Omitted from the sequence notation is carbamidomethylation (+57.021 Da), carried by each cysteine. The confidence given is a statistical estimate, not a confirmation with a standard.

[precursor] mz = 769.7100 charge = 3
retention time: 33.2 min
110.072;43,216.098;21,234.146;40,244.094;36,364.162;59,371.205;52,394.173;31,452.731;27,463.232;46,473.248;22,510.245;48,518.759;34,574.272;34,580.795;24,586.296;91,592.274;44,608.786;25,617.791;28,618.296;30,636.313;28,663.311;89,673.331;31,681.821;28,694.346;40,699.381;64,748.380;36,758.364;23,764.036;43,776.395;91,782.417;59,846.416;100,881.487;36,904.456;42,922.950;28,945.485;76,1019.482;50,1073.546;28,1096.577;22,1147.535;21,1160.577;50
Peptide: PEHVEALQDQSQVM[Oxidation]LSQHSK [0.99]
Elemental formula: C96H155N29O35S
Calculated mass: 2306.0961 Da
Share of listed intensity explained: 93%
Backbone bonds with an ion: 16 of 19
Precursor neutral mass: 2306.108 Da
Identified fragments: Imm-H 110.072 | int. QS 216.098 | y_2 234.146 | int. QD 244.094 | b_3 364.162 | y_3 371.205 | b_8++ 452.731 | b_4 463.232 | y_8++ 473.248 | b_9++ 510.245 | b_10++ 574.272 | y_10++ 580.795 | y_5 586.296 | b_5 592.274 | b_11-H2O++ 608.786 | b_11++ 617.791 | b_11++ M+1 618.296 | y_11-NH3++ 636.313 | b_6 663.311 | b_12++ 681.821 | y_18+++ 694.346 | y_6 699.381 | parent-CH4SO+++ 748.380 | parent-NH3+++ 764.036 | b_7 776.395 | y_7-CH4SO 782.417 | y_7 846.416 | y_8-CH4SO 881.487 | b_8 904.456 | y_16++ 922.950 | y_8 945.485 | b_9 1019.482 | y_9 1073.546 | y_10-CH4SO 1096.577 | b_10 1147.535 | y_10 1160.577

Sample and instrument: Origin (species): Homo sapiens. The experiment used HCD for fragmentation.